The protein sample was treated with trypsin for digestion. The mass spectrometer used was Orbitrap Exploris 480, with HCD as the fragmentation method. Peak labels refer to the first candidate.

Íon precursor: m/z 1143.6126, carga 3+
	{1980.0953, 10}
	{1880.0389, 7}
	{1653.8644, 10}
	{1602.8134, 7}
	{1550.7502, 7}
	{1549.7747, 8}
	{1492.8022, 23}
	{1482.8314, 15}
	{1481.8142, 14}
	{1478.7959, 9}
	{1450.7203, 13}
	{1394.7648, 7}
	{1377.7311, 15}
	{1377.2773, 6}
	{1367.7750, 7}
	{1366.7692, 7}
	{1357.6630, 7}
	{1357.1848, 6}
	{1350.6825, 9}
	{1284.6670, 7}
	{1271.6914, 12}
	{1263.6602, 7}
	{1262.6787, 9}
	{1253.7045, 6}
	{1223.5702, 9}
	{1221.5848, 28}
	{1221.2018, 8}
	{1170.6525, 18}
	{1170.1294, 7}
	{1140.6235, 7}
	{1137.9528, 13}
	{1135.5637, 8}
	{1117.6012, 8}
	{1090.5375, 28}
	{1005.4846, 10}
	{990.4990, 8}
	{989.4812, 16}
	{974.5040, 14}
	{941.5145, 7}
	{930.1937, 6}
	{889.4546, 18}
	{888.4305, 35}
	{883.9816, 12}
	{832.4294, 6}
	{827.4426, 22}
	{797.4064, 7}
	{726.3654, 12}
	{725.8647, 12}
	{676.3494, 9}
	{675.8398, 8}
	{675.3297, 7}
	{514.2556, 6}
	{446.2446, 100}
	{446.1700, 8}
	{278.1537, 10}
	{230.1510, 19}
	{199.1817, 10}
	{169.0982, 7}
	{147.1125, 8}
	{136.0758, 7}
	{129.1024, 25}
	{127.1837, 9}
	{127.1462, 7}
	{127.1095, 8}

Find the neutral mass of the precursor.
A neutral mass of 3427.816 Da follows from (m/z − 1.00728) × 3.

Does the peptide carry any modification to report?
Nope.

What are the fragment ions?
129.1024 = y1-H2O, 147.1125 = y1, 169.0982 = int PA, 199.1817 = a2, 230.1510 = int TK, 278.1537 = y2, 446.2446 = y4, 675.3297 = y12++, 676.3494 = y6, 725.8647 = y13++, 726.3654 = y13++ 13C, 827.4426 = b15++, 883.9816 = b16++, 888.4305 = y8, 974.5040 = y18++, 989.4812 = y9, 1090.5375 = y10, 1137.9528 = precursor-NH3+++, 1140.6235 = b10, 1170.1294 = b21++, 1221.5848 = y11, 1253.7045 = b11, 1262.6787 = b23-NH3++, 1366.7692 = b12, 1367.7750 = b12 13C, 1450.7203 = y13, 1481.8142 = b13, 1549.7747 = y14, 1653.8644 = b15, 1880.0389 = b17

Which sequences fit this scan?
IISEIEEIGRILDGDILVTKMTTPDMVPAMK, 99%

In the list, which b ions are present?
b10, b11, b12, b13, b15, b16, b17 and b21.

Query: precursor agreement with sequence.
m/z calculated: 1143.6078. Resulting error: +4.2 ppm.

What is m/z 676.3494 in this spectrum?
Assignment for m/z 676.3494: y6, i.e. the last 6 residues (MVPAMK), charge 1+.

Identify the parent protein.
Phosphoenolpyruvate synthase (ppsA, Q6LY97, Methanococcus maripaludis), residues 354 to 384.